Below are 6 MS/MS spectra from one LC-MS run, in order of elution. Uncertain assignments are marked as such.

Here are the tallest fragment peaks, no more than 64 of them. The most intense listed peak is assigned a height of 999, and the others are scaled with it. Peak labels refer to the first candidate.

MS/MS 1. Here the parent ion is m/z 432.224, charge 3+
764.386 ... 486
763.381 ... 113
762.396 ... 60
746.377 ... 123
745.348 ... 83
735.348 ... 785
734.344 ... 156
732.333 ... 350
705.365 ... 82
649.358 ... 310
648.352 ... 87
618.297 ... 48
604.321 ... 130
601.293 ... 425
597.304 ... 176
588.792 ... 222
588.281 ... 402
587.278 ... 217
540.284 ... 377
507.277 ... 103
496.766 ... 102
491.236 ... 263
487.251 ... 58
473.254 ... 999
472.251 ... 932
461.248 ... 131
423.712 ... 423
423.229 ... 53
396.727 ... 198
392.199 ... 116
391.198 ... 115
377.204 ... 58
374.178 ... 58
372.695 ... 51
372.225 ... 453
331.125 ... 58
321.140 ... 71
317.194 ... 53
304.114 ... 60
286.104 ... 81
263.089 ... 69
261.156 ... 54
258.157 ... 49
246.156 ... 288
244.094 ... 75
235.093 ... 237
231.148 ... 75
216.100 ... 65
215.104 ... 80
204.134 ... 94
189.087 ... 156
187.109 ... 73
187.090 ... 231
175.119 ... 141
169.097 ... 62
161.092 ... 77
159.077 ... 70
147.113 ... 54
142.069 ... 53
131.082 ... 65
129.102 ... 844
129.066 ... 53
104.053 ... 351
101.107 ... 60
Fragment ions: 175.119 (y1 +R), 246.156 (y2 +A), 396.727 (y6++), 461.248 (y7++ +E), 496.766 (y8++ +A), 540.284 (y9++ +S), 597.304 (y10++ +N), 216.100 (b2 +TN), 588.792 (y10-NH3++), 286.104 (b3-NH3)
Match: TNSAEYRVQAR (prob. 90%)
Modified residues: none
Calculated monoisotopic mass: 1293.6426 Da
Intensity explained: 14%
Bonds covered: 7 of 10
Protein: DNA topoisomerase (ATP-hydrolyzing) (Amuc_1286, B2URM6)
Organism: Akkermansia muciniphila
Measured neutral mass: 1293.650 Da
Probable second peptide in the scan: KFDPEAR/2 at m/z 431.73, with 391.198 (b3), 472.251 (y4), 587.278 (y5), 734.344 (y6)

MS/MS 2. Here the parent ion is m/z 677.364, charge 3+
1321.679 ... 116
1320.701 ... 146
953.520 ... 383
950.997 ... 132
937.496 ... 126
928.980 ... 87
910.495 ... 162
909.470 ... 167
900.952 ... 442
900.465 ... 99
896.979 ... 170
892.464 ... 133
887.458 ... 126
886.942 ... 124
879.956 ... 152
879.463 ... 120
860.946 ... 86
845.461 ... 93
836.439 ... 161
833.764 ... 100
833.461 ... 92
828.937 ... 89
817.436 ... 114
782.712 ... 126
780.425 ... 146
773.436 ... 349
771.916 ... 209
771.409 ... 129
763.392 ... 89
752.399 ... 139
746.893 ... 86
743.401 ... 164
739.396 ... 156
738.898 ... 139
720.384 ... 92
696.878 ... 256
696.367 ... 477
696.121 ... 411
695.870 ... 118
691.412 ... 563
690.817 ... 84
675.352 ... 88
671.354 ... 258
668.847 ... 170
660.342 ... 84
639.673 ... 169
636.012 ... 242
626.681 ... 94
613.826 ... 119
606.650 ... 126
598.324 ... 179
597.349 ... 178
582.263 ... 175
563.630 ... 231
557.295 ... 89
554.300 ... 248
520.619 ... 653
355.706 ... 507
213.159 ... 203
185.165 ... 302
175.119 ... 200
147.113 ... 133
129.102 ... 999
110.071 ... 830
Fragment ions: 175.119 (y1 +R), 554.300 (y5), 355.706 (y6++ +R), 597.349 (y10++), 780.425 (y14++), 563.630 (y15+++ +E), 909.470 (y16++ +E), 606.650 (y16+++), 639.673 (y17+++ +V), 213.159 (b2 +IV), 1320.701 (b12), 738.898 (b13++ +R), 879.956 (b16++ +PAN), 743.401 (y13-NH3++), 771.409 (y14-H2O++), 771.916 (y14-NH3++), 836.439 (y15-NH3++), 900.465 (y16-H2O++), 900.952 (y16-NH3++), 185.165 (a2), 671.354 (p-H2O+++), 696.367 (PDRVID internal), 739.396 (b13++ isotope)
Match: IVEEGPPDRVIDRPANPR (prob. 90%)
Modified residues: none
Calculated monoisotopic mass: 2029.0705 Da
Intensity explained: 37%
Bonds covered: 9 of 17
Protein: ABC transporter related (Amuc_1445, B2UKZ4)
Organism: Akkermansia muciniphila
Measured neutral mass: 2029.070 Da

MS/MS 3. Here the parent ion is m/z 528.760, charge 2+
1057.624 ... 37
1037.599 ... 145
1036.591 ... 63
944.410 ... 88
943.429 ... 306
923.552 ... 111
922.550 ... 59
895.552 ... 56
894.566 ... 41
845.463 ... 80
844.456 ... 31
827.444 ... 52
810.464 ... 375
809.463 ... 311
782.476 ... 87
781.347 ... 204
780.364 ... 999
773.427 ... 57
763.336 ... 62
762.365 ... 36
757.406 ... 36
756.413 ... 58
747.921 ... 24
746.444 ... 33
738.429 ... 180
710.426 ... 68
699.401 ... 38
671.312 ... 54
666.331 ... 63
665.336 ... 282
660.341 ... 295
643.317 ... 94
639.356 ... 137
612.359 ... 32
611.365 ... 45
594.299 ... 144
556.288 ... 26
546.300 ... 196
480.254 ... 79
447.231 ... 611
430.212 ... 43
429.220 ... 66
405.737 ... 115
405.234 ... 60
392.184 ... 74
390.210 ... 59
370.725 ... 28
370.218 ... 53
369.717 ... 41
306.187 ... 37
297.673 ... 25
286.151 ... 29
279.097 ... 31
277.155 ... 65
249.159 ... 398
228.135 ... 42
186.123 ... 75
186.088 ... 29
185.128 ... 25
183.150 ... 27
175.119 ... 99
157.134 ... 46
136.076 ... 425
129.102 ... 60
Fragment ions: 175.119 (y1 +R), 480.254 (y4 +GFT), 594.299 (y5 +N), 665.336 (y6 +A), 780.364 (y7 +D), 943.429 (y8 +Y), 277.155 (b2 +LY), 392.184 (b3 +D), 781.347 (b7), 763.336 (b7-H2O), 249.159 (a2), 279.097 (YD internal), 136.076 (immonium Y)
Match: LYDANGFTR (prob. 99%)
Modified residues: none
Calculated monoisotopic mass: 1055.5036 Da
Intensity explained: 41%
Bonds covered: 7 of 8
Protein: Alpha-glucan phosphorylase (Amuc_0235, B2UMC9)
Organism: Akkermansia muciniphila
Measured neutral mass: 1055.505 Da
Probable second peptide in the scan: ANSRPIVALNVGSQR/3 at m/z 527.97, with 186.088 (b2), 390.210 (y3), 429.220 (b4), 447.231 (y4), 546.300 (y5), 639.356 (b6), 660.341 (y6), 738.429 (b7), 773.427 (y7), 809.463 (b8), 922.550 (b9), 1036.591 (b10)

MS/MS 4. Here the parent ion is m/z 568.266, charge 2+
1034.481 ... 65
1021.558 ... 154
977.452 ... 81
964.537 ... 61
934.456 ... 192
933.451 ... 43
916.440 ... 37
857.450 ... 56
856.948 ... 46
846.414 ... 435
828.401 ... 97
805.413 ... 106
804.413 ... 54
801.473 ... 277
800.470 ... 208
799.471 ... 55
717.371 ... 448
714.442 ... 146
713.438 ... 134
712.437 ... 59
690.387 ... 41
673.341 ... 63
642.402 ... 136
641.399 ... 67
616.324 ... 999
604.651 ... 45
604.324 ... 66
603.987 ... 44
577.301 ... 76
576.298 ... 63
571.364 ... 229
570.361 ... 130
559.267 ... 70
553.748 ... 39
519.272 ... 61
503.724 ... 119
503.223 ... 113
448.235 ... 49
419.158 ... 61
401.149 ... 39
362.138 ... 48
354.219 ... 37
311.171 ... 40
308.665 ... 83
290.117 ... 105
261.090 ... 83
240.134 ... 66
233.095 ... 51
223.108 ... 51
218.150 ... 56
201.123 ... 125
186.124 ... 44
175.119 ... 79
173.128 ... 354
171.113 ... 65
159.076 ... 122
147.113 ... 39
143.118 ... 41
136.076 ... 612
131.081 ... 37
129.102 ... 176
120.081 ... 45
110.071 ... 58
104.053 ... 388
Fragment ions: 175.119 (y1 +R), 448.235 (y4 +CGL), 519.272 (y5 +A), 616.324 (y6 +P), 308.665 (y6++), 717.371 (y7 +T), 846.414 (y8 +E), 977.452 (y9 +M), 1034.481 (y10 +G), 159.076 (b2 +TG), 290.117 (b3 +M), 419.158 (b4 +E), 828.401 (y8-H2O), 401.149 (b4-H2O), 131.081 (a2), 362.138 (MET internal), 104.053 (immonium M)
Match: TGMETPACGLR (prob. 99%)
Modified residues: none
Calculated monoisotopic mass: 1134.5162 Da
Intensity explained: 40%
Bonds covered: 8 of 10
Protein: NADH-quinone oxidoreductase subunit J (Amuc_1608, B2ULY4)
Organism: Akkermansia muciniphila
Measured neutral mass: 1134.517 Da
Probable second peptide in the scan: LGYSAAPAAIAK/2 at m/z 566.82, with 147.113 (y1), 171.113 (b2), 218.150 (y2), 570.361 (y6), 641.399 (y7), 712.437 (y8), 799.471 (y9)

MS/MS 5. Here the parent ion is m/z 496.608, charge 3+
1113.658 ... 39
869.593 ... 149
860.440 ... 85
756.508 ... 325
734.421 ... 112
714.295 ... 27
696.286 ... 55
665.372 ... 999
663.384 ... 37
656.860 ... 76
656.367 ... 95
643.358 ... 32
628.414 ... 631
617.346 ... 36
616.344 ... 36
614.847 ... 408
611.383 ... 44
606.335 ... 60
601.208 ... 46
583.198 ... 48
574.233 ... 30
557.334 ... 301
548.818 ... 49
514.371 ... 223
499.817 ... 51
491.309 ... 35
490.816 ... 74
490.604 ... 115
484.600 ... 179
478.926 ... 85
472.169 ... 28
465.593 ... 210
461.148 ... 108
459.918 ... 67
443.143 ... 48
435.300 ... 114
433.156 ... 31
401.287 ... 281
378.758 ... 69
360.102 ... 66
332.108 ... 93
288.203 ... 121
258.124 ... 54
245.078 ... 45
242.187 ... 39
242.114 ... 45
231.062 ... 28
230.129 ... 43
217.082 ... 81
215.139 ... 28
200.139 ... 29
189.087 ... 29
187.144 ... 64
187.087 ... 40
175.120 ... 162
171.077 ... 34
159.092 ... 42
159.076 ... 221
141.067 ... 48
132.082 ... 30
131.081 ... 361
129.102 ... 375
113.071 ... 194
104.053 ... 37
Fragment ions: 175.120 (y1 +R), 288.203 (y2 +I), 401.287 (y3 +L), 514.371 (y4 +L), 628.414 (y5 +N), 756.508 (y6 +K), 378.758 (y6++), 869.593 (y7 +L), 435.300 (y7++), 499.817 (y8++ +E), 1113.658 (y9 +D), 557.334 (y9++), 614.847 (y10++ +D), 665.372 (y11++ +T), 159.076 (b2 +GT), 611.383 (y5-NH3), 490.816 (y8-H2O++), 491.309 (y8-NH3++), 548.818 (y9-NH3++), 606.335 (y10-NH3++), 656.367 (y11-H2O++), 656.860 (y11-NH3++), 141.067 (b2-H2O), 242.114 (b3-H2O), 472.169 (b5-H2O), 601.208 (b6-H2O), 714.295 (b7-H2O), 131.081 (a2), 490.604 (p-H2O+++), 189.087 (TD-CO internal), 217.082 (TD internal), 231.062 (DD internal), 242.187 (LK internal), 245.078 (DE internal), 332.108 (TDD internal), 360.102 (DDE internal), 433.156 (TTDD internal), 461.148 (TDDE internal)
Match: GTTDDELKNLLIR (prob. 99%)
Modified residues: none
Calculated monoisotopic mass: 1486.7991 Da
Intensity explained: 74%
Bonds covered: 11 of 12
Protein: Uncharacterized protein (Amuc_1731, B2UMJ3)
Organism: Akkermansia muciniphila
Measured neutral mass: 1486.802 Da

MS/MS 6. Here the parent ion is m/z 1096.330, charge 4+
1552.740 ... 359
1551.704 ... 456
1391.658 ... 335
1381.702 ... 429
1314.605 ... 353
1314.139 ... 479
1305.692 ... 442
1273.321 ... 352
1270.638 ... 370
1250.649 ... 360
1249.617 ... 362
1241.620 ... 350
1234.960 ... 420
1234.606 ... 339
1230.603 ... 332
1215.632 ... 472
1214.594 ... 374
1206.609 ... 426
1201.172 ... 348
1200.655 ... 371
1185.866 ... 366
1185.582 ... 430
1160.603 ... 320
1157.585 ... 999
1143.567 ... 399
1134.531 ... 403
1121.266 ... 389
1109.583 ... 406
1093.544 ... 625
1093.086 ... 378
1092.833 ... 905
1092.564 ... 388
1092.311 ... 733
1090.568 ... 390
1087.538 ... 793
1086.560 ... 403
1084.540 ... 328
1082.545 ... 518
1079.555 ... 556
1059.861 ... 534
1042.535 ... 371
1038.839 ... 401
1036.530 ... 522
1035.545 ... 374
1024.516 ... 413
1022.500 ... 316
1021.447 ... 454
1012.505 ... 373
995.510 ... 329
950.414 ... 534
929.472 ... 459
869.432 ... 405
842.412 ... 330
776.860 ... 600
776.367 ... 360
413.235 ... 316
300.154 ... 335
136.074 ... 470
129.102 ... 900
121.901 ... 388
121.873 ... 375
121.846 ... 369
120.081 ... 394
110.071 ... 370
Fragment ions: 842.412 (y7), 1012.505 (y9 +AV), 1079.555 (b9), 995.510 (y9-NH3), 110.071 (immonium H), 120.081 (immonium F), 136.074 (immonium Y)
Match: IKYYLFGHGKPGAPVKEALTEVQASLDSLWAAVEKDAHSR (prob. 60%)
Measured neutral mass: 4381.291 Da

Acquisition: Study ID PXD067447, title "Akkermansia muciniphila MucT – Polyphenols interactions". Organism: Akkermansia muciniphila ATCC BAA-835. The sample: strain: MucT (ATCC BAA-835); material: cells; medium: basal medium; treatment: vehicle control; time: 12 h. Digestion was done with trypsin. These are HCD spectra acquired on Orbitrap Exploris 480.